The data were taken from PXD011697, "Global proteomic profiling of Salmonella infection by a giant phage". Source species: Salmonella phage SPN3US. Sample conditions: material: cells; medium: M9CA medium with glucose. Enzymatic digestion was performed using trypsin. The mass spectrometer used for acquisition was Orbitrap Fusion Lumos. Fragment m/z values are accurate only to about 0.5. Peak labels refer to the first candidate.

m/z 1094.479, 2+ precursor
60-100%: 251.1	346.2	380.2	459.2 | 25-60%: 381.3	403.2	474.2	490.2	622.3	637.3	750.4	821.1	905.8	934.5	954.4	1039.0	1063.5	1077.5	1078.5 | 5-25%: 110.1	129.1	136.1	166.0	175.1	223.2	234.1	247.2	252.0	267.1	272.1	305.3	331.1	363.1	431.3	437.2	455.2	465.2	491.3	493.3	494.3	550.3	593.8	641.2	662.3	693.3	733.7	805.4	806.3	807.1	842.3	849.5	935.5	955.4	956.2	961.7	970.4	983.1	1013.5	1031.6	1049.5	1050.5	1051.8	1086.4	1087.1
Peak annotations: {"immonium H": 110.1, "immonium Y": 136.1, "y1": 175.1, "b2": 251.1, "b3": 380.2, "a4": 465.2, "y4": 490.2, "y4+i": 491.3, "b4": 493.3, "b5": 550.3, "y10^2": 593.8, "y7": 805.4, "b7": 842.3, "y8": 934.5, "y8+i": 935.5, "y9": 1049.5}
Peptide candidates:
1) LHELGYEC[+57.0215]HDESNNPAFR | confident
Modifications: carbamidomethylation on C8
Elemental formula: C93H134N28O32S
Calculated monoisotopic mass: 2186.9440 Da
Explained intensity: 27%
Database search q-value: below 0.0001